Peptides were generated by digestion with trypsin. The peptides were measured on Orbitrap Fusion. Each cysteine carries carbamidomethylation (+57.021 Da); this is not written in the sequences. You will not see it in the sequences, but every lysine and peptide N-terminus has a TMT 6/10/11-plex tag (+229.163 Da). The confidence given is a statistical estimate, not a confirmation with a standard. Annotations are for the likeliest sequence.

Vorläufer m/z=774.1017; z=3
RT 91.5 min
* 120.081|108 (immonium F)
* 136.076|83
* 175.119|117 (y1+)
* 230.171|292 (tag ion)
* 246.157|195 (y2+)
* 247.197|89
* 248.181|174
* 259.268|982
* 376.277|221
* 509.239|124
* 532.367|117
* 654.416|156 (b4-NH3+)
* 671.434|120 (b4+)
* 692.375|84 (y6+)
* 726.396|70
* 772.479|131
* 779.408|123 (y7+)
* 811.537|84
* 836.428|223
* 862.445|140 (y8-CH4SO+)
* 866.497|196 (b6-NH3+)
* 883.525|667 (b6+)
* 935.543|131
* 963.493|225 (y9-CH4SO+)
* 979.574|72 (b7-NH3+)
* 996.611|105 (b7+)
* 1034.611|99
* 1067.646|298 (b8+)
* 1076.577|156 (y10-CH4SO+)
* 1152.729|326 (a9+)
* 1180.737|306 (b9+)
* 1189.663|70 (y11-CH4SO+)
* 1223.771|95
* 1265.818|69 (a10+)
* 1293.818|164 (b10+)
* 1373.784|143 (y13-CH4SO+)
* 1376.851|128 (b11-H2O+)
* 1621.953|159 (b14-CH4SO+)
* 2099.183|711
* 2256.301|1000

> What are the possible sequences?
{"ATLRPDLAILTM[+15.9949]SGFLEAR": 0.99}